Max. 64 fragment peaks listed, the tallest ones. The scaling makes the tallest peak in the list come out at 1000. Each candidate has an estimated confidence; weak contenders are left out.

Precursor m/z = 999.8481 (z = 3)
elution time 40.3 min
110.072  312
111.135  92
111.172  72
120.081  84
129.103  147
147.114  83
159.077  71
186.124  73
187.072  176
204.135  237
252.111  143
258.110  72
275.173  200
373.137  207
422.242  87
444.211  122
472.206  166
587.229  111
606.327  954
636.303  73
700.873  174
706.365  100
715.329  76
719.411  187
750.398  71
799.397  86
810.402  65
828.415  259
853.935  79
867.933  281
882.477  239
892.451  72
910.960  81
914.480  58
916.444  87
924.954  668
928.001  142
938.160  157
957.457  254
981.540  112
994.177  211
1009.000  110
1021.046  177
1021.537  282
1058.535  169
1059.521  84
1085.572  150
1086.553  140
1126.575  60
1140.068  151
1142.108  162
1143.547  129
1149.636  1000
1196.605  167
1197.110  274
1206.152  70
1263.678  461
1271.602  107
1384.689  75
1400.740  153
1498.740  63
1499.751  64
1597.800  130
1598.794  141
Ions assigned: 147.114 [y1 +K], 204.135 [y2 +G], 275.173 [y3 +A], 422.242 [y4 +F], 606.327 [y6 +PS], 719.411 [y7 +L], 882.477 [y8 +Y], 981.540 [y9 +V], 1149.636 [y11 +PA], 1263.678 [y12 +N], 1400.740 [y13 +H], 700.873 [y13^2], 928.001 [y18^2], 1021.046 [y19^2 +W], 1085.572 [y20^2 +E], 1142.108 [y21^2 +L], 1206.152 [y22^2 +K], 187.072 [b2 +GE], 258.110 [b3 +A], 373.137 [b4 +D], 472.206 [b5 +V], 587.229 [b6 +D], 715.329 [b7 +K], 828.415 [b8 +L], 957.457 [b9 +E], 1143.547 [b10 +W], 1271.602 [b12 +GA], 636.303 [b12^2], 1384.689 [b13 +L], 1597.800 [b15 +NV], 799.397 [b15^2], 867.933 [b16^2 +H], 924.954 [b17^2 +N], 1009.000 [b19^2 +PA], 1058.535 [b20^2 +V], 1140.068 [b21^2 +Y], 1196.605 [b22^2 +L], 129.103 [y1-H2O], 186.124 [y2-H2O], 810.402 [b8-H2O], 916.444 [b17-NH3^2], 159.077 [a2], 444.211 [a5], 994.177 [p-NH3^3], 252.111 [int(HN)], 110.072 [Imm-H], 120.081 [Imm-F], 1197.110 [b22^2 isotope], 1598.794 [b15 isotope]
ID: GEADVDKLEWGALNVHNPAVYLPSFAGK (0.99)
PTMs: none
Elemental formula: C137H205N35O41
Protein match: 4Fe-4S dicluster domain-containing protein (C3Y92_00575, A0A4V0YQC4)

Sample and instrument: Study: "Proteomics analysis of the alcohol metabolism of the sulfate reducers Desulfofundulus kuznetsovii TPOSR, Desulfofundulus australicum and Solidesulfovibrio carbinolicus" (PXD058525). Conditions of this sample: material: cells; genotype: wild type; treatment: electron donor: methanol; dose: 20 mM; medium: sulfate basal medium with cobalt and vitamin B12; time: mid-exponential phase. Proteolysis was carried out with trypsin. These are HCD spectra acquired on Orbitrap Exploris 480.